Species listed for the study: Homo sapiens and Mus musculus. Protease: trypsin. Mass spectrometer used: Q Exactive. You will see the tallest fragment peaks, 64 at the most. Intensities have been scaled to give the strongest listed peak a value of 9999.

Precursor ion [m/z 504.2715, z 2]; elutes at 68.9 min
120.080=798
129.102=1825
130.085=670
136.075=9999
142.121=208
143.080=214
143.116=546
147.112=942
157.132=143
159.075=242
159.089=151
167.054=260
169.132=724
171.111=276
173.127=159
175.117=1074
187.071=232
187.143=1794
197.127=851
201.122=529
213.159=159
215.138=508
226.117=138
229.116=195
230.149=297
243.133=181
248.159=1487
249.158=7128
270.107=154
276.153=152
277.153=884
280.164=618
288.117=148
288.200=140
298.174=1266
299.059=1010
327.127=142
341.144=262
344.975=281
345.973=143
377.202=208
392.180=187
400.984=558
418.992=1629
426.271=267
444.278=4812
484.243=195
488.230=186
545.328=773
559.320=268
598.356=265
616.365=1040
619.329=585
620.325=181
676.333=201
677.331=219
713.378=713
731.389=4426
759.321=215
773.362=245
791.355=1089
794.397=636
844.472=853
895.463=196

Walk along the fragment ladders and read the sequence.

The precursor ion (m/z 504.2715, charge 2+) has a neutral mass of 1006.528 Da.

The y ions, taken from the C-terminus, build up from water plus a proton (19.018):
y1 147.112: +128.094 = K
y2 248.159: +101.047 = T
y4 444.278: +196.119 = maybe P + V; order not shown
y5 545.328: +101.050 = T
y6 616.365: +71.037 = A
y7 731.389: +115.024 = D
y8 844.472: +113.083 = L/I
Intact peptide (MH+) less the final y ion: 163.06 = Y

Reading the b ions from the N-terminus, with a proton (1.007) as the start:
b2 277.153: +276.146 = maybe L/I + Y; order not shown
b3 392.180: +115.027 = D

Reading, N- to C-terminus: YLDAT[196.119]TK (unresolved stretches are given as masses). Each L may be isoleucine.

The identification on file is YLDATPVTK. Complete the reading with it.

PV weighs 196.121, for the gap of 196.119.
Calculated mass 1006.534 Da; observed 1006.528 Da.

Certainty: 99%
Fragment assignments: 129.102 y1-H2O, 130.085 y1-NH3, 136.075 Imm-Y, 147.112 y1, 159.075 internal DA-CO, 169.132 internal PV-CO, 173.127 internal VT-CO, 187.071 internal DA, 197.127 internal PV, 201.122 internal VT, 229.116 internal LD, 230.149 y2-H2O, 248.159 y2, 249.158 a2, 270.107 internal DAT-H2O, 277.153 b2, 280.164 internal TPV-H2O, 288.117 internal DAT, 298.174 internal TPV, 392.180 b3, 426.271 y4-H2O, 444.278 y4, 545.328 y5, 598.356 y6-H2O, 616.365 y6, 713.378 y7-H2O, 731.389 y7, 844.472 y8